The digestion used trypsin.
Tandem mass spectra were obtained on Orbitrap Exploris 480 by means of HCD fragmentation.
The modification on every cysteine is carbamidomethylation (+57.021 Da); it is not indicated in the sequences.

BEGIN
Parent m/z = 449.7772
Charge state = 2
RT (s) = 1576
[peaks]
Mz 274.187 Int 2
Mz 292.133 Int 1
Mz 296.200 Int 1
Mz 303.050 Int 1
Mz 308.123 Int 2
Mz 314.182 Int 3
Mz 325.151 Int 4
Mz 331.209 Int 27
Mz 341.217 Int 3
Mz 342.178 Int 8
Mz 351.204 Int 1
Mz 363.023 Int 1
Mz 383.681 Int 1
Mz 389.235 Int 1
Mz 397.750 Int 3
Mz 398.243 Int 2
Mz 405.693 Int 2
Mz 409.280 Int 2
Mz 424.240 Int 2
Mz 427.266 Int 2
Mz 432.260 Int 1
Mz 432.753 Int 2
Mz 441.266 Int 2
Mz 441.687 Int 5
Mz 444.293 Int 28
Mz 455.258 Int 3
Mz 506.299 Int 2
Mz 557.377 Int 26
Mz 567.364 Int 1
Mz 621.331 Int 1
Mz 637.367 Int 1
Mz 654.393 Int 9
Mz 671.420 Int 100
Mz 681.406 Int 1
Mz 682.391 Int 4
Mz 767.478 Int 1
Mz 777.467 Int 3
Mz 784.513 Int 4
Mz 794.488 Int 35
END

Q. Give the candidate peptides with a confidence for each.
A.
1. NLNLLGVR (confidence 0.99)

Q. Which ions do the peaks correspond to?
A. y(2) at 274.187 | a(3) at 314.182 | b(3)-NH3 at 325.151 | y(3) at 331.209 | int(LNL) at 341.217 | b(3) at 342.178 | int(NLLG) at 398.243 | y(4)-NH3 at 427.266 | precursor-NH3++ at 441.266 | y(4) at 444.293 | b(4) at 455.258 | y(5) at 557.377 | y(6)-NH3 at 654.393 | y(6) at 671.420 | y(7)-NH3 at 767.478

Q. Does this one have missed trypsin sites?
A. Missed cleavages: none.

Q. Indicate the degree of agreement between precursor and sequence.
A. Theoretical m/z 449.7771; mass error +0.3 ppm.

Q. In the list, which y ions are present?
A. y2, y3, y4, y5 and y6.